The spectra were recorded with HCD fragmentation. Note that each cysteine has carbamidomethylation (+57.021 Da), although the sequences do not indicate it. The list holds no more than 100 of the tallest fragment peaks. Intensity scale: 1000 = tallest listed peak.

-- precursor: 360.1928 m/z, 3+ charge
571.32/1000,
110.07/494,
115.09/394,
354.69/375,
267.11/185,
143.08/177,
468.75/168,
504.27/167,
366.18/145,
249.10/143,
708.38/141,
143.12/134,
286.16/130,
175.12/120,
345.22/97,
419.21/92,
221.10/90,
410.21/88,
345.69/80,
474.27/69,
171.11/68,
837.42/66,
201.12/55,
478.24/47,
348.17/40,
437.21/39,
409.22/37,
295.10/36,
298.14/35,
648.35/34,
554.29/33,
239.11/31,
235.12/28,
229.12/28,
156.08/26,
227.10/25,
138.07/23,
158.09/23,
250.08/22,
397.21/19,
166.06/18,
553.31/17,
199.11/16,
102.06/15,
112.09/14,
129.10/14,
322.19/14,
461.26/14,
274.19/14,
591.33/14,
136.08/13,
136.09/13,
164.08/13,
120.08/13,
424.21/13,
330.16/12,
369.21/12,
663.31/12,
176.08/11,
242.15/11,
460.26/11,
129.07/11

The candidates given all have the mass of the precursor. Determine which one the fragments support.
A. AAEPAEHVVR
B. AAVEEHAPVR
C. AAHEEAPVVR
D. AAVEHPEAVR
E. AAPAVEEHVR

D
Matched b and y ions: 5 for A, 10 for B, 5 for C, 14 for D and 5 for E.

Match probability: 99%
Explained peaks: immonium E at 102.06, immonium H at 110.07, immonium R-NH3 at 112.09, a2 at 115.09, b2 at 143.08, internal-AV-CO at 143.12, y1-NH3 at 158.09, internal-AV at 171.11, y1 at 175.12, internal-PE-CO at 199.11, internal-VE-CO at 201.12, internal-PE at 227.10, internal-VE at 229.12, internal-HP at 235.12, internal-EH-CO at 239.11, b3 at 242.15, internal-EH-H2O at 249.10, internal-EH at 267.11, y2 at 274.19, y5++ at 286.16, internal-PEA at 298.14, y3 at 345.22, y6-H2O++ at 345.69, internal-VEH-H2O at 348.17, y6++ at 354.69, internal-VEH at 366.18, internal-PEAV at 397.21, y7-H2O++ at 410.21, y7++ at 419.21, internal-AVEH at 437.21, y8++ at 468.75, y4 at 474.27, y9++ at 504.27, y5-H2O at 553.31, y5-NH3 at 554.29, y5 at 571.32, y6 at 708.38, y7 at 837.42